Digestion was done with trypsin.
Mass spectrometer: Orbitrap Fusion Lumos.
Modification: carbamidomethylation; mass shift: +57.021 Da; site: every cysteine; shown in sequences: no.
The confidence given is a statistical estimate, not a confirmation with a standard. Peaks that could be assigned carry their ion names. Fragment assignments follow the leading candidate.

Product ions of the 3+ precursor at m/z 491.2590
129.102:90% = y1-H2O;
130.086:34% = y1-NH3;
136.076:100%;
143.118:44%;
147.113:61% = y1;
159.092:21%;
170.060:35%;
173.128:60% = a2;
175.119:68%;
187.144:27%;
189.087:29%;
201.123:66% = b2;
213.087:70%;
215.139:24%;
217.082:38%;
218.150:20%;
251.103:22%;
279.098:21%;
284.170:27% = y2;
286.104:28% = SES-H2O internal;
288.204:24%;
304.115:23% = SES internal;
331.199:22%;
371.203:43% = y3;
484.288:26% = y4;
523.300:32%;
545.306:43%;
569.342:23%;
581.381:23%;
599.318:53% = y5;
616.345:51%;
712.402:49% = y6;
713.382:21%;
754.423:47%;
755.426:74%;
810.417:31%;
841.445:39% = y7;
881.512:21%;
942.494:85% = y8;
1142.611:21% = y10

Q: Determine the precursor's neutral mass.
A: Take the m/z, subtract 1.00728, multiply what remains by 3, and you get 1470.755 Da.

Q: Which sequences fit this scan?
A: LSESLTELDISHK
Assignment confidence: high

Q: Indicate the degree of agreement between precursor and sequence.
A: Theoretical m/z 491.2595; mass error -1.0 ppm.

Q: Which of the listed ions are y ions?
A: y1, y2, y3, y4, y5, y6, y7, y8 and y10.